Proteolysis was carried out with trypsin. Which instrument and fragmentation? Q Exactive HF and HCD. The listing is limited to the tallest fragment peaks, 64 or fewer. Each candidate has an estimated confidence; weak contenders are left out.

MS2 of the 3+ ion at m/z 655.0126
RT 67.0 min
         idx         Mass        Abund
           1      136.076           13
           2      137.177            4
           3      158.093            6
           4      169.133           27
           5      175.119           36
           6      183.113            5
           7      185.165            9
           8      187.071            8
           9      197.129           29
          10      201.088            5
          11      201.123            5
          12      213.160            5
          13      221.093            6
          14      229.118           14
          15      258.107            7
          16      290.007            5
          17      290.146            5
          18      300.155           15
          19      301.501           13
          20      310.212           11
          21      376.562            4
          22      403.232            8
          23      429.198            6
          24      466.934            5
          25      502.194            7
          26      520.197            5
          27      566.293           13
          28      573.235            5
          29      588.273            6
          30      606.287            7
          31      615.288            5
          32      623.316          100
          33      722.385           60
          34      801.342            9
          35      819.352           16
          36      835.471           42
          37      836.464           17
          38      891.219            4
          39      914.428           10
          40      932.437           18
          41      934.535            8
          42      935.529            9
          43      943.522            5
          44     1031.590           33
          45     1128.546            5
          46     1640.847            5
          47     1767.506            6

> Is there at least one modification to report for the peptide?
No, none to report.

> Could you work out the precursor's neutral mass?
By the relation M = (m/z − 1.00728) × 3, M is 1962.016 Da.

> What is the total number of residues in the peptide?
A total of 18 residues.

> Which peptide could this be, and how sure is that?
LDAEGFGELPVIVGYLDR
Confidence: 0.99
Close rivals: none close

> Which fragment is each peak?
y1 175.119, y2 290.146, y3 403.232, y4 566.293, y5 623.316, y6 722.385, y7 835.471, y8 934.535, y9 1031.590, b2 229.118, b3 300.155, b4 429.198, b8 819.352, b9 932.437, b11 1128.546, y1-17 158.093, y5-17 606.287, b8-18 801.342, b9-18 914.428, a2 201.123, internal-PV-28 169.133, internal-VI-28 185.165, internal-DA 187.071, internal-PV 197.129, internal-AE 201.088, internal-VI 213.160, internal-GY 221.093, internal-AEG 258.107, internal-LPV 310.212, Y immonium 136.076

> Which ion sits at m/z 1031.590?
It is y9 at m/z 1031.590: the last 9 residues (PVIVGYLDR), charge 1+.

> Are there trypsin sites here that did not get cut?
No.

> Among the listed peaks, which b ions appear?
b2, b3, b4, b8, b9 and b11.

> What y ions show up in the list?
y1, y2, y3, y4, y5, y6, y7, y8 and y9.